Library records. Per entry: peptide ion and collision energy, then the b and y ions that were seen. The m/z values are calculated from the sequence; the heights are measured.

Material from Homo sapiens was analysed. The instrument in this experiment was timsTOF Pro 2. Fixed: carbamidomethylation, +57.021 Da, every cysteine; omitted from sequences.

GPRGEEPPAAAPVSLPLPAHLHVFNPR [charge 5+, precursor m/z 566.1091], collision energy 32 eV
497.247|30 [b5],
533.283|82 [y4],
545.799|80 [y9++],
594.325|66 [y10++],
626.289|61 [b6],
650.867|84 [y11++],
658.833|100 [b14++],
699.394|67 [y12++],
723.342|22 [b7],
755.936|64 [y13++],
769.410|68 [y6],
799.452|91 [y14++],
882.494|57 [y7],
891.432|43 [b9],
962.469|58 [b10],
968.549|49 [y18++],
1019.553|48 [y8],
1033.506|64 [b11],
1187.643|49 [y10],
1326.706|70 [b26++]

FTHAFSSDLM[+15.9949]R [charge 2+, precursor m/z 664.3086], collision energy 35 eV
386.182|77 [b3],
435.238|84 [y3],
457.219|76 [b4],
604.288|61 [b5],
637.297|81 [y5],
724.329|77 [y6],
871.398|100 [y7],
893.379|20 [b8],
942.435|54 [y8],
1180.542|35 [y10]

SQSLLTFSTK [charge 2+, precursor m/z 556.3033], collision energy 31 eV
303.130|91 [b3],
335.193|91 [y3],
482.261|86 [y4],
696.393|8 [y6],
809.477|64 [y7],
896.509|100 [y8]

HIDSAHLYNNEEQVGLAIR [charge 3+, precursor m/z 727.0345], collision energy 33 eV
251.150|13 [b2],
288.203|19 [y2],
331.156|27 [b6++],
359.240|29 [y3],
366.177|16 [b3],
378.740|16 [y7++],
387.698|50 [b7++],
453.209|11 [b4],
469.230|87 [b8++],
472.324|25 [y4],
507.783|12 [y9++],
524.246|17 [b5],
526.251|39 [b9++],
529.346|100 [y5],
564.804|13 [y10++],
583.273|65 [b10++],
621.826|12 [y11++],
628.414|71 [y6],
647.794|60 [b11++],
661.305|27 [b6],
703.357|23 [y12++],
712.315|34 [b12++],
756.473|36 [y7],
759.899|15 [y13++],
774.389|10 [b7],
776.345|53 [b13++],
825.879|61 [b14++],
828.429|20 [y14++],
854.390|26 [b15++],
863.947|14 [y15++],
885.515|16 [y8],
907.463|16 [y16++],
910.932|26 [b16++],
937.453|16 [b8],
946.450|21 [b17++],
964.977|52 [y17++],
1002.992|14 [b18++],
1014.558|19 [y9],
1021.519|24 [y18++],
1051.496|19 [b9],
1128.601|21 [y10],
1165.538|5 [b10],
1242.644|53 [y11],
1294.581|8 [b11],
1405.707|20 [y12],
1423.624|7 [b12],
1518.791|9 [y13]

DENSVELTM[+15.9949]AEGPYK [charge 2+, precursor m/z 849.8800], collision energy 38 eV
359.120|11 [b3],
446.152|36 [b4],
464.250|40 [y4],
545.220|100 [b5],
664.330|44 [y6],
674.263|59 [b6],
787.347|11 [b7],
811.365|24 [y7],
888.395|32 [b8],
912.413|28 [y8],
1025.497|41 [y9],
1106.467|39 [b10],
1154.540|48 [y10],
1235.510|44 [b11],
1253.608|50 [y11],
1340.640|28 [y12]

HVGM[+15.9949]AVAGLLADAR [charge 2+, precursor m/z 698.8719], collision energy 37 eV
237.135|55 [b2],
246.156|100 [y2],
294.156|49 [b3],
545.304|51 [y5],
611.297|47 [b6],
658.388|32 [y6],
715.410|37 [y7],
739.356|38 [b8],
786.447|68 [y8],
885.515|34 [y9],
956.552|46 [y10],
1036.561|59 [b11],
1151.588|5 [b12],
1160.609|78 [y12],
1259.678|6 [y13]

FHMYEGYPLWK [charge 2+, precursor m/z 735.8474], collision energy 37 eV
285.135|88 [b2],
416.175|74 [b3],
543.329|100 [y4],
579.238|68 [b4],
706.392|59 [y5],
708.281|88 [b5],
763.414|77 [y6],
892.456|43 [y7],
928.366|39 [b7],
1055.520|64 [y8],
1138.503|40 [b9],
1186.560|36 [y9],
1323.619|23 [y10]

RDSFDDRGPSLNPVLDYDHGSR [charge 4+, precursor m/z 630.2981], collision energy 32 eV
262.151|34 [y2],
456.231|72 [y4],
567.252|45 [b10++],
571.258|21 [y5],
579.781|33 [y10++],
621.263|24 [b5],
623.794|54 [b11++],
680.816|100 [b12++],
734.322|26 [y6],
736.290|42 [b6],
736.860|6 [y13++],
778.876|16 [b14++],
849.349|10 [y7],
892.932|27 [b16++],
962.433|28 [y8],
974.463|20 [b17++],
1061.501|15 [y9],
1158.554|15 [y10],
1272.597|30 [y11]

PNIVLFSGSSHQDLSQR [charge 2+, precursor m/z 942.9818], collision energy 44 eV
325.187|59 [b3],
390.210|58 [y3],
424.255|34 [b4],
503.294|100 [y4],
537.340|68 [b5],
618.321|63 [y5],
684.408|47 [b6],
746.379|25 [y6],
771.440|44 [b7],
828.461|53 [b8],
883.438|6 [y7],
915.493|10 [b9],
970.470|33 [y8],
1114.524|26 [y10],
1139.584|36 [b11],
1201.556|43 [y11],
1348.624|23 [y12],
1382.670|23 [b13],
1461.708|43 [y13],
1495.754|26 [b14],
1560.776|11 [y14]

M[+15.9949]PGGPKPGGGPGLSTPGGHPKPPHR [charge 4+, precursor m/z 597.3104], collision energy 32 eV
359.138|56 [b4],
366.219|37 [y6++],
426.705|100 [b10++],
475.232|48 [b11++],
503.742|15 [b12++],
506.283|90 [y4],
540.297|72 [y10++],
590.820|76 [y11++],
634.336|83 [y12++],
634.378|51 [y5],
654.324|80 [b15++],
690.878|53 [y13++],
719.389|49 [y14++],
731.431|92 [y6],
738.360|73 [b8],
795.382|29 [b9],
796.426|66 [y16++],
852.403|48 [b10],
853.448|50 [y18++],
901.974|50 [y19++],
982.533|45 [y9],
1079.586|33 [y10],
1267.665|60 [y12]

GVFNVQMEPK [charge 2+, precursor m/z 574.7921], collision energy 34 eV
244.166|78 [y2],
504.249|92 [y4],
517.277|49 [b5],
632.307|56 [y5],
731.376|81 [y6],
845.419|100 [y7],
992.487|100 [y8]

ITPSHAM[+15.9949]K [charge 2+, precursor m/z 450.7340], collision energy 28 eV
365.185|25 [y3],
502.244|76 [y4],
589.276|48 [y5],
686.329|100 [y6],
787.377|68 [y7]

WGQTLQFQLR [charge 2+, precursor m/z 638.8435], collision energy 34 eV
372.167|100 [b3],
416.262|88 [y3],
563.330|65 [y4],
691.389|71 [y5],
714.357|69 [b6],
804.473|53 [y6],
861.425|48 [b7],
905.520|37 [y7],
1033.579|83 [y8],
1090.600|66 [y9]